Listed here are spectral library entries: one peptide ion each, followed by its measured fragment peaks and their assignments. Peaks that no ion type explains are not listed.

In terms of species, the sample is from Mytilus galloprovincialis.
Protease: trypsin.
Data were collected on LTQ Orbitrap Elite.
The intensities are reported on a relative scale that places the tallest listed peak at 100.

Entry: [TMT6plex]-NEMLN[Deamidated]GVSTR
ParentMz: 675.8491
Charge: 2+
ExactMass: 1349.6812
                   MZ    relative abundance                   Ion
              175.119                    28                    y1
              230.170                    51             whole tag
              259.140                    12                y2-NH3
              276.167                     6                    y2
              316.218                     7                    a1
              344.214                    13                    b1
              346.173                    14                y3-NH3
              473.256                    37                    b2
              501.278                     7                y5-H2O
              519.289                   100                    y5
              604.297                    33                    b3
              617.287                     6                y6-NH3
              634.316                    29                    y6
              717.380                    19                    b4
              832.407                    18                    b5
              889.429                    21                    b6
Posterior probability: 99%

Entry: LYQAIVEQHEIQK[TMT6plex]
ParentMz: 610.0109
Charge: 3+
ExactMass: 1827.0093
                   MZ    relative abundance                   Ion
              110.071                    23                 imm H
              136.076                   100                 imm Y
              157.134                    10            int(AI-CO)
              172.108                    12            int(QA-CO)
              185.128                     9               int(AI)
              200.103                    13               int(QA)
              229.118                     6               int(VE)
              230.170                    30             whole tag
              239.114                     6            int(HE-CO)
              249.098                    11           int(HE-H2O)
              249.159                    33                    a2
              267.108                    10               int(HE)
              277.154                     7                    b2
              292.129                    15               int(YQ)
              313.187                    10              int(QAI)
              363.166                     7              int(YQA)
              376.275                    28                    y1
              395.167                    10              int(EQH)
              487.306                     7                y2-NH3
              504.334                    31                    y2
              617.417                    40                    y3
              746.459                    39                    y4
              883.519                    23                    y5
Posterior probability: 99%

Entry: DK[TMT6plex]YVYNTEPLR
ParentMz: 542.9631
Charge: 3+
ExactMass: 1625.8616
                   MZ    relative abundance                   Ion
              102.055                     9                 imm E
              136.076                   100                 imm Y
              175.119                    24                    y1
              230.170                    75             whole tag
              368.229                    14                y3-NH3
              385.255                    20                    y3
              473.292                    73                    b2
              608.361                    25                    a3
              615.347                    13                    y5
              636.356                    53                    b3
              729.386                    22                    y6
              735.421                     8                    b4
              892.454                    30                    y7
Posterior probability: 99%